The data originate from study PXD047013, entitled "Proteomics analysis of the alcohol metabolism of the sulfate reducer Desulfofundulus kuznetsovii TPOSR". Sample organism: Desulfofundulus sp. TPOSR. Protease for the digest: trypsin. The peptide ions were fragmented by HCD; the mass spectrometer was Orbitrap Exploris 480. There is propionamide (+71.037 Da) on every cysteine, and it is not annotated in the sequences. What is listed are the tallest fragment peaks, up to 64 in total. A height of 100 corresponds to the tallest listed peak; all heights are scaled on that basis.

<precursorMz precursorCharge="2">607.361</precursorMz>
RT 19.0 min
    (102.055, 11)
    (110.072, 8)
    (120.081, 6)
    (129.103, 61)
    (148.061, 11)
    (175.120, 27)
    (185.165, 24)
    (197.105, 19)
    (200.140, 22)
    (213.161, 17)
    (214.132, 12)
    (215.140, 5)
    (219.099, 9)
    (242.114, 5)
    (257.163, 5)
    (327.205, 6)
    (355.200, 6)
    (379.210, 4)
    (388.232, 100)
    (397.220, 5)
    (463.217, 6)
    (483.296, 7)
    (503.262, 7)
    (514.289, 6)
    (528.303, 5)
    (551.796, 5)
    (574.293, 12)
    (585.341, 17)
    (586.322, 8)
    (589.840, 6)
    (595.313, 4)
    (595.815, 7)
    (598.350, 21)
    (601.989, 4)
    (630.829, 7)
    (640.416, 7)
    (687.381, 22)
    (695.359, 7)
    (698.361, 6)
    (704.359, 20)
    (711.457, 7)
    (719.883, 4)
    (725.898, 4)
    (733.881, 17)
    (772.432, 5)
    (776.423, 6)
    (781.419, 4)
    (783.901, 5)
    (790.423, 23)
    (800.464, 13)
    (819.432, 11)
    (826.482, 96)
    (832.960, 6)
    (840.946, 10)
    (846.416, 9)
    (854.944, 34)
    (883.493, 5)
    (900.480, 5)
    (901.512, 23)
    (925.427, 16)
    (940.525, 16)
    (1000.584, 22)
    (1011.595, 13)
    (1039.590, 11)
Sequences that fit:
1. GRVTILADGGVR, very likely
Modifications: none; Molecular formula: C51H92N18O16; Monoisotopic mass: 1212.6939 Da; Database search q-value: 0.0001; Protein: L-lactate oxidase (GFC01_11715, A0A6N7IS66); Location: 260-271
Peaks accounted for:
    (102.055, 11) <none>
    (110.072, 8) <none>
    (120.081, 6) <none>
    (129.103, 61) <none>
    (148.061, 11) <none>
    (175.120, 27) <y1>
    (185.165, 24) <none>
    (197.105, 19) <b2-NH3>
    (200.140, 22) <none>
    (213.161, 17) <none>
    (214.132, 12) <b2>
    (215.140, 5) <int TI>
    (219.099, 9) <none>
    (242.114, 5) <none>
    (257.163, 5) <y2-NH3>
    (327.205, 6) <none>
    (355.200, 6) <none>
    (379.210, 4) <none>
    (388.232, 100) <y4>
    (397.220, 5) <b4-NH3>
    (463.217, 6) <none>
    (483.296, 7) <none>
    (503.262, 7) <y5>
    (514.289, 6) <none>
    (528.303, 5) <none>
    (551.796, 5) <none>
    (574.293, 12) <y6>
    (585.341, 17) <none>
    (586.322, 8) <none>
    (589.840, 6) <none>
    (595.313, 4) <none>
    (595.815, 7) <none>
    (598.350, 21) <parent-H2O++>
    (601.989, 4) <none>
    (630.829, 7) <none>
    (640.416, 7) <b6>
    (687.381, 22) <y7>
    (695.359, 7) <none>
    (698.361, 6) <none>
    (704.359, 20) <none>
    (711.457, 7) <b7>
    (719.883, 4) <none>
    (725.898, 4) <none>
    (733.881, 17) <none>
    (772.432, 5) <none>
    (776.423, 6) <none>
    (781.419, 4) <none>
    (783.901, 5) <none>
    (790.423, 23) <none>
    (800.464, 13) <y8>
    (819.432, 11) <none>
    (826.482, 96) <b8>
    (832.960, 6) <none>
    (840.946, 10) <none>
    (846.416, 9) <none>
    (854.944, 34) <none>
    (883.493, 5) <b9>
    (900.480, 5) <none>
    (901.512, 23) <y9>
    (925.427, 16) <none>
    (940.525, 16) <b10>
    (1000.584, 22) <y10>
    (1011.595, 13) <a11>
    (1039.590, 11) <b11>